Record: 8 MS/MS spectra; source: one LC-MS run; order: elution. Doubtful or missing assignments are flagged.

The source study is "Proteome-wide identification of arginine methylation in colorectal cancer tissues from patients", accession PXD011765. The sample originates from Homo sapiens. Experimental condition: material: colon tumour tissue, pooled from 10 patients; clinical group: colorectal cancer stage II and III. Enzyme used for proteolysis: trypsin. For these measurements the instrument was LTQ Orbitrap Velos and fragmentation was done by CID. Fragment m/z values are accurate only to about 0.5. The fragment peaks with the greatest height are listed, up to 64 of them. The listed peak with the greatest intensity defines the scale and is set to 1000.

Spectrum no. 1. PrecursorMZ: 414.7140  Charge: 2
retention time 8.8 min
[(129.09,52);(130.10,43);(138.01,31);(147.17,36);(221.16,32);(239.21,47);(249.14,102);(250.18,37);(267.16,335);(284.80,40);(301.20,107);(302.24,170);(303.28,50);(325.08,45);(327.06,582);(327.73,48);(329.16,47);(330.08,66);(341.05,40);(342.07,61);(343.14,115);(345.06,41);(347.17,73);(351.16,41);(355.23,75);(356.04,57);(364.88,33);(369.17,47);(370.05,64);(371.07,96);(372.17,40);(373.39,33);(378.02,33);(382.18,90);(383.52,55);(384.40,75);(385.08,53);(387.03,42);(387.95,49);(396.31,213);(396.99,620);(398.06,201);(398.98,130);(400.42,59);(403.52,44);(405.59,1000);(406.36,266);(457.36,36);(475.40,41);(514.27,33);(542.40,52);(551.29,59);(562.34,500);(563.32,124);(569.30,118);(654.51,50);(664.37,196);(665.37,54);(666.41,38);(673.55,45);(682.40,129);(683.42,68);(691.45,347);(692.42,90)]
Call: HESGASIK [90%]
Mass error: -0.3 ppm
Organism: Homo sapiens
Observed mass: 827.413 Da
Matched peaks: 405.59 prec-H2O++, 562.34 y6, 691.45 y7, 267.16 b2, 664.37 b7-H2O, 682.40 b7, 563.32 y6 isotope, 569.30 b6, 249.14 b2-H2O, 692.42 y7 isotope, 683.42 b7 isotope, 551.29 b6-H2O, 665.37 b7-H2O isotope, 239.21 a2, 475.40 y5, 457.36 y5-H2O, 147.17 y1

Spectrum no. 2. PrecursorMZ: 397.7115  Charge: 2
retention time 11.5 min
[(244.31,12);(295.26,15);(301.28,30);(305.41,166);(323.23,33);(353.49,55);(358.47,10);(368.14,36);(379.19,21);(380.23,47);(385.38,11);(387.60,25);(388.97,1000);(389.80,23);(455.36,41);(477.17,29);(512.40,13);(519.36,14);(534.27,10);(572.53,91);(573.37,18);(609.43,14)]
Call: QGPGPGGPK [95%]
Mass error: +0.2 ppm
Organism: Homo sapiens
Observed mass: 793.408 Da
Matched peaks: 388.97 prec-H2O++, 305.41 y7++, 455.36 y5, 323.23 b4-NH3, 301.28 y3

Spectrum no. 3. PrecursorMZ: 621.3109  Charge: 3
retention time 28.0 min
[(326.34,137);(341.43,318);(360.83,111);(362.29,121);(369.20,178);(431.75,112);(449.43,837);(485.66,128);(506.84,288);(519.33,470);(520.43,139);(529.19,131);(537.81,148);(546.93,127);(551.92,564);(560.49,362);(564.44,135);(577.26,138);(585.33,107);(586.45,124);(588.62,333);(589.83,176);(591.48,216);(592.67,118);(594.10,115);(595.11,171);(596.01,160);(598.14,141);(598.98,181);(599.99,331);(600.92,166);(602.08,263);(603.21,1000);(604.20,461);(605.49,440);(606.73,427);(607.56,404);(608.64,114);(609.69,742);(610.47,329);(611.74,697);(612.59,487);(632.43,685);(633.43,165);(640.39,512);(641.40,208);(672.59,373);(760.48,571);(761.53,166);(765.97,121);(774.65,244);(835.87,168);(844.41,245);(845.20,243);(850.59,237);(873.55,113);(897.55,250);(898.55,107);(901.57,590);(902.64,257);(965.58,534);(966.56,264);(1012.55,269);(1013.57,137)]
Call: GSR[Methyl]GPGNPLDHQITNER [99%]
Mass error: -4.4 ppm
Organism: Homo sapiens
Observed mass: 1860.911 Da
Matched peaks: 449.43 y7++, 611.74 y10++, 632.43 y5, 760.48 y6, 551.92 b11++, 965.58 b10, 640.39 b7, 519.33 y4, 672.59 b13++, 506.84 y8++, 1012.55 y8, 966.56 b10 isotope, 897.55 y7, 844.41 b16++, 774.65 y14++, 850.59 b9 or y15-H2O++, 641.40 b7 isotope, 369.20 b8++, 761.53 y6 isotope, 633.43 y5 isotope, 520.43 y4 isotope, 1013.57 y8 isotope, 898.55 y7 isotope

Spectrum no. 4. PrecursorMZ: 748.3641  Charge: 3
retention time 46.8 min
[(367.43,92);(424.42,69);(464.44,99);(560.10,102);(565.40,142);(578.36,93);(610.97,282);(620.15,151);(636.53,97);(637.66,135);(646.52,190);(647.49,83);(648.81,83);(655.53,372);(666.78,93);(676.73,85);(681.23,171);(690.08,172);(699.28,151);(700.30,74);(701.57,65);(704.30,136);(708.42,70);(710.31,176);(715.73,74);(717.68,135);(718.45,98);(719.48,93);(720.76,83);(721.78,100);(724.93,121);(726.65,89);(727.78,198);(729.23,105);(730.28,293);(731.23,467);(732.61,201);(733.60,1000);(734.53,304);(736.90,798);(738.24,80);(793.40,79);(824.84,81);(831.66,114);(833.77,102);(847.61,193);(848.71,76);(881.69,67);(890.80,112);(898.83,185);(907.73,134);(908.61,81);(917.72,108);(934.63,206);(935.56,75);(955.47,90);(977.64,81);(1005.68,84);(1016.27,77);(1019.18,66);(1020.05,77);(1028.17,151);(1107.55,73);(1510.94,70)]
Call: GAGSSAFSQSSGTLASNPATFQR[Methyl] [90%]
Mass error: +4.0 ppm
Organism: Homo sapiens
Observed mass: 2242.070 Da
Matched peaks: 733.60 y6, 655.53 b15++, 734.53 y6 isotope, 934.63 y8, 847.61 y7, 646.52 b15-H2O++, 690.08 b16-H2O++, 699.28 b16++, 1028.17 b22++, 620.15 b14++, 565.40 y4, 890.80 b20++, 560.10 y10++, 833.77 y16++, 464.44 y3, 636.53 y5, 578.36 b7, 367.43 y6++, 1005.68 y9, 793.40 b9, 848.71 y7 isotope, 935.56 y8 isotope, 1107.55 b13-H2O, 1510.94 b17, 424.42 y7++, 881.69 b20-H2O++, 1019.18 b22-H2O++

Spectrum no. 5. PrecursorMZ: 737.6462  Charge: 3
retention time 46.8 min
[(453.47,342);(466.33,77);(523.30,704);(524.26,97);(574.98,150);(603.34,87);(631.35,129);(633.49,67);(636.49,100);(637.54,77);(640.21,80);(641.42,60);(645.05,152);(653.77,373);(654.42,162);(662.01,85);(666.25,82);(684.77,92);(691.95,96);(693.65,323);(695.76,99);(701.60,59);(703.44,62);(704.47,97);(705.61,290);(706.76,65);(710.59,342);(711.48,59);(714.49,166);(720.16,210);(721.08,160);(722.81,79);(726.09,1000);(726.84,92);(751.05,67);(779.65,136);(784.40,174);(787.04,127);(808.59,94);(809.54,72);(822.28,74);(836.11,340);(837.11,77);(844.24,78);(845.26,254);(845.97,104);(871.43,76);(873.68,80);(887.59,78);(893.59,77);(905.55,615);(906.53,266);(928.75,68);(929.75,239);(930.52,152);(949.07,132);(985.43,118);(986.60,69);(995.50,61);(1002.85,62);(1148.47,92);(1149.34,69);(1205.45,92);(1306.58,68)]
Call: M[Oxidation]GMGNNYSGGYGTPDGLGGYGR[Methyl] [55%] / MGM[Oxidation]GNNYSGGYGTPDGLGGYGR[Methyl] [45%]
Organism: Homo sapiens
Observed mass: 2209.917 Da
Matched peaks (top candidate): 523.30 y5, 905.55 y9, 653.77 b13++, 453.47 y9++, 836.11 b17-H2O++, 693.65 y7 or b14-H2O++, 705.61 y15-H2O++, 906.53 y9 isotope, 845.26 b17++, 784.40 b7, 714.49 y15++, 645.05 b13-H2O++, 574.98 b11++, 787.04 y16-H2O++, 985.43 b10, 636.49 y6, 524.26 y5 isotope, 808.59 y8, 1205.45 b12, 1148.47 b11, 603.34 b6-H2O or b12++, 662.01 y14-H2O++, 873.68 b18++, 887.59 y9-H2O, 466.33 y4, 871.43 b8, 1149.34 b11 isotope, 986.60 b10 isotope, 1306.58 b13, 751.05 b15-H2O++, 633.49 y13-H2O++

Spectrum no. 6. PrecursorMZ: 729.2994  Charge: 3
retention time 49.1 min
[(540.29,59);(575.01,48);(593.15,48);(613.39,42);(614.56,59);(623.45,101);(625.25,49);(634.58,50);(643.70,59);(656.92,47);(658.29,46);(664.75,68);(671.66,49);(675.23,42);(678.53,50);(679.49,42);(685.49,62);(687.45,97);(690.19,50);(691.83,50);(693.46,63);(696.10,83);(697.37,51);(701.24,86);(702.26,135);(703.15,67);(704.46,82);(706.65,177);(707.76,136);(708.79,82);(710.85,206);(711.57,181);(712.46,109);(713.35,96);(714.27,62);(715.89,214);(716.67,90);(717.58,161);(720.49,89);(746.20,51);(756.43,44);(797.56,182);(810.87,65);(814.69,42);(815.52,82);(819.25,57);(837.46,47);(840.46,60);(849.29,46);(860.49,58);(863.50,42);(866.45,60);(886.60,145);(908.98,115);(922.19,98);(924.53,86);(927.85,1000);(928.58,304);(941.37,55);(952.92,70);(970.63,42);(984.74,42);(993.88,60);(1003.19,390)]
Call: GGGGSGGYYGQGGM[Oxidation]SGGGWR[Methyl]GMY [90%]
Mass error: +1.0 ppm
Organism: Homo sapiens
Observed mass: 2184.876 Da
Matched peaks: 1003.19 b22++, 928.58 b21-H2O++, 715.89 y14++, 797.56 y15++, 702.26 b17++, 908.98 b20++, 623.45 y12++, 687.45 y13++, 840.46 y7, 540.29 y4, 941.37 b11, 756.43 b9

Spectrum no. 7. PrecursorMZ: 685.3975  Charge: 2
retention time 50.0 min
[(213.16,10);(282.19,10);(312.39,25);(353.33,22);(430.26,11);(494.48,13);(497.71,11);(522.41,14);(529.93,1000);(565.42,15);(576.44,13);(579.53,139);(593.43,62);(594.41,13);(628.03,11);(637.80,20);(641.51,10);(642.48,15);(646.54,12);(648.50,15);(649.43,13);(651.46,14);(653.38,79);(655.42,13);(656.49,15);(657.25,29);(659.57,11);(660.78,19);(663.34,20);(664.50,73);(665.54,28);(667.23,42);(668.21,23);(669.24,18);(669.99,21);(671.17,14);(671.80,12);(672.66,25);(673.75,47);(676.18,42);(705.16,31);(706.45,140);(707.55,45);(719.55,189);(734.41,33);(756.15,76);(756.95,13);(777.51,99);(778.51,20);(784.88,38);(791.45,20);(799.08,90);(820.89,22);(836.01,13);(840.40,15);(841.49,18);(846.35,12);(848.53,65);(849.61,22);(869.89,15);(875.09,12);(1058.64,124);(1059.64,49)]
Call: VLVPLAAPSM[Oxidation]SVR[Methyl] [99%]
Mass error: +0.4 ppm
Organism: Homo sapiens
Observed mass: 1368.780 Da
Matched peaks: 529.93 y10++, 706.45 y6, 579.53 y11++, 1058.64 y10, 777.51 y7, 664.50 b7, 593.43 b6, 1059.64 y10 isotope, 707.55 y6 isotope, 665.54 b7 isotope, 312.39 b3, 778.51 y7 isotope, 594.41 b6 isotope

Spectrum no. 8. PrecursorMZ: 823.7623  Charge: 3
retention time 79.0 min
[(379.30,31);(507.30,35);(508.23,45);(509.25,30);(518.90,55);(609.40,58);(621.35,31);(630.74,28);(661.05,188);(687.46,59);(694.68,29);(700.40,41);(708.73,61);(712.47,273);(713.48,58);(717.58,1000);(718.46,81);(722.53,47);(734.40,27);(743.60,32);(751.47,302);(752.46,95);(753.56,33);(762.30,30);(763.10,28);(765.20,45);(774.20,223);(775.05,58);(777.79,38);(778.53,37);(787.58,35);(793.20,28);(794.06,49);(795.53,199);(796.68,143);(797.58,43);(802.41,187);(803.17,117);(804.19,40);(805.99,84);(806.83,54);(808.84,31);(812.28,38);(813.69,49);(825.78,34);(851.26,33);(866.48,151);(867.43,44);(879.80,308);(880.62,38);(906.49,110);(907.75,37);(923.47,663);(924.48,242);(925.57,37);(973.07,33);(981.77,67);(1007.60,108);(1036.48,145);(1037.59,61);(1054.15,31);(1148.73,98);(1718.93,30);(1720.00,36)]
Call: IPSPIGFTPGPQQLLGDPFQGM[Oxidation]R [90%]
Mass error: +5.2 ppm
Organism: Homo sapiens
Observed mass: 2468.265 Da
Matched peaks: 717.58 b14++, 923.47 y8, 879.80 y16++, 751.47 y6, 712.47 b7, 924.48 y8 isotope, 774.20 b15++, 795.53 b8-H2O, 661.05 b13++, 802.41 b16++, 866.48 y7, 1036.48 y9, 906.49 y8-NH3, 752.46 y6 isotope, 981.77 y18++, 1037.59 y9 isotope, 713.48 b7 isotope, 518.90 y9++, 508.23 b5, 867.43 y7 isotope, 1720.00 b17 isotope, 507.30 y4, 379.30 y3, 1718.93 b17, 734.40 y6-NH3